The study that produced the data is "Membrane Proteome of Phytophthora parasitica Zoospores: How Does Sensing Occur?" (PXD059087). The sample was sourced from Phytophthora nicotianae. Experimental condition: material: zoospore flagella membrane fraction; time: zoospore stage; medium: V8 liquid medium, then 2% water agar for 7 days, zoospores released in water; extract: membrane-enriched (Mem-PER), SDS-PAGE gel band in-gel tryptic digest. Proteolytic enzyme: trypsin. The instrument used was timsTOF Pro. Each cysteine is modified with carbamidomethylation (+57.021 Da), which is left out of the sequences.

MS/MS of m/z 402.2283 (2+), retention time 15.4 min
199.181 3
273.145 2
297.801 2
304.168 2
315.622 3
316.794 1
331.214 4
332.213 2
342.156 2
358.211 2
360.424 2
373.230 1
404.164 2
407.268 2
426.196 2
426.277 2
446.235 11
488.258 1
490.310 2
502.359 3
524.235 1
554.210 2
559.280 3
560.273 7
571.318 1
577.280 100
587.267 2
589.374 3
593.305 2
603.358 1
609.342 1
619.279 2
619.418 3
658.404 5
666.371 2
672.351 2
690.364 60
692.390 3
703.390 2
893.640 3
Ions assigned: y5 577.280, y6 690.364, y4 446.235, y3 331.214, a2 199.181, b3 358.211, y6-H2O 672.351
First choice: LIMDGVR
How sure: 40%
Alternatives: IIMDGVR (40%); LLMDGVR (15%)
The sequence fits with Ile and with Leu.
Precursor neutral mass: 802.442 Da